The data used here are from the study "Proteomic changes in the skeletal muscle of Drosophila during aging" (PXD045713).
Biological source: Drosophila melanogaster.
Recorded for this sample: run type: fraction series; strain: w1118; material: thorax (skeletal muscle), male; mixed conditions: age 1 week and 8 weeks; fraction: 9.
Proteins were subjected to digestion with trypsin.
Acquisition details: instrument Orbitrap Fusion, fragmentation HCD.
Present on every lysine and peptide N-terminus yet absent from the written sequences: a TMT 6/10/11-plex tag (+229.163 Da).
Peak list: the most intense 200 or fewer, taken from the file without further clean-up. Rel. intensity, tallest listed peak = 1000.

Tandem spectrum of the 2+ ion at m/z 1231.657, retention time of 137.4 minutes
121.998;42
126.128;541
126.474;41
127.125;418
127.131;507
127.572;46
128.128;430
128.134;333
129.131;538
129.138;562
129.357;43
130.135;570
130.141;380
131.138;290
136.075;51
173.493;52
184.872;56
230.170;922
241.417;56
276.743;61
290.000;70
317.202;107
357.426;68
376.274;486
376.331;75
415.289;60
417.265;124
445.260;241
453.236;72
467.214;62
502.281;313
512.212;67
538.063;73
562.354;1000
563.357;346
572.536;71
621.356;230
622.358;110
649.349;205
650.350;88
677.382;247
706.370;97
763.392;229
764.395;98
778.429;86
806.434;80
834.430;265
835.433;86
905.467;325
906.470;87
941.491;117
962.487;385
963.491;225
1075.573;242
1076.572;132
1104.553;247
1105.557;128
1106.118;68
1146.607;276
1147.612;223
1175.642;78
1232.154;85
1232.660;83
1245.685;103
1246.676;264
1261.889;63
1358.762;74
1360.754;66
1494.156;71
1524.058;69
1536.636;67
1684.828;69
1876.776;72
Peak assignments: [(126.13, "tag reporter"), (127.13, "tag reporter"), (127.13, "tag reporter"), (128.13, "tag reporter"), (128.13, "tag reporter"), (129.13, "tag reporter"), (129.14, "tag reporter"), (130.14, "tag reporter"), (130.14, "tag reporter"), (131.14, "tag reporter"), (136.08, "imm. Y"), (230.17, "cleaved tag"), (317.20, "b1"), (376.27, "y1"), (417.27, "a3"), (445.26, "b3"), (502.28, "b4"), (562.35, "y2"), (563.36, "y2 M+1"), (621.36, "a5"), (622.36, "a5 M+1"), (649.35, "b5"), (650.35, "b5 M+1"), (677.38, "y3"), (706.37, "b6"), (763.39, "b7"), (764.40, "b7 M+1"), (778.43, "y4"), (806.43, "y12-NH3 2+"), (834.43, "b8"), (835.43, "b8 M+1"), (905.47, "b9"), (906.47, "b9 M+1"), (941.49, "y5"), (962.49, "b10"), (963.49, "b10 M+1"), (1075.57, "b11"), (1076.57, "b11 M+1"), (1104.55, "y6"), (1105.56, "y6 M+1"), (1146.61, "b12"), (1147.61, "b12 M+1"), (1245.69, "b13"), (1358.76, "b14")]
Top hit: SGAGFGGAAGLAVLYYTDWK [99%]
Modifications: only the fixed ones
Theoretical neutral mass: 2461.3047 Da
Explained intensity: 86%
Bonds covered: 18 of 19
Taxon: Drosophila melanogaster
Precursor neutral mass: 2461.299 Da
Order not shown by the fragments: G2-A3